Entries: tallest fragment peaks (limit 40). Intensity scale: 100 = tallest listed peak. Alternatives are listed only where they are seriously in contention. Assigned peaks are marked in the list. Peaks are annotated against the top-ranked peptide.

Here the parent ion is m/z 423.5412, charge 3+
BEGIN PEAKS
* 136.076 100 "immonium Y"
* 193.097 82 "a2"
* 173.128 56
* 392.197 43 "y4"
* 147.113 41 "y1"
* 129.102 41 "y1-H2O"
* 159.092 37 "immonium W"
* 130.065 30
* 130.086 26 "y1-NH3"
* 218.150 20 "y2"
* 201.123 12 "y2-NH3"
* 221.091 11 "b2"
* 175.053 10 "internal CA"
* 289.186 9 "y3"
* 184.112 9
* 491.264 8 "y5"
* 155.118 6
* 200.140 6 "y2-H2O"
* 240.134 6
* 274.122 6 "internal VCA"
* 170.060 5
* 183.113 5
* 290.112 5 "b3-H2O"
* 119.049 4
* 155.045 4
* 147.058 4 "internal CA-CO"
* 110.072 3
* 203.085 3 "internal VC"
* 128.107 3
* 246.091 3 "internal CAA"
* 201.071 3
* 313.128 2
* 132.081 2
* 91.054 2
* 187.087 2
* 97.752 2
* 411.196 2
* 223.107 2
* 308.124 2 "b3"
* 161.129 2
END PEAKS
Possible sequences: {"GYSLGNWVCAAK": "99%"}
Mods: none; Monoisotopic mass: 1267.6019 Da; Bond coverage: 7 of 11; Protein match: Lysozyme C (LYZ, P00698); Position in protein: 40-51; Species: Gallus gallus; Measured neutral mass: 1267.602 Da; Order taken from the database: G1-Y2, L4-W7

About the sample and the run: Biological source: Priestia megaterium NBRC 15308 = ATCC 14581. Sample details: strain: NBRC 15308 (ATCC 14581). Proteins were digested with trypsin. Measurements were performed with Q Exactive as the instrument.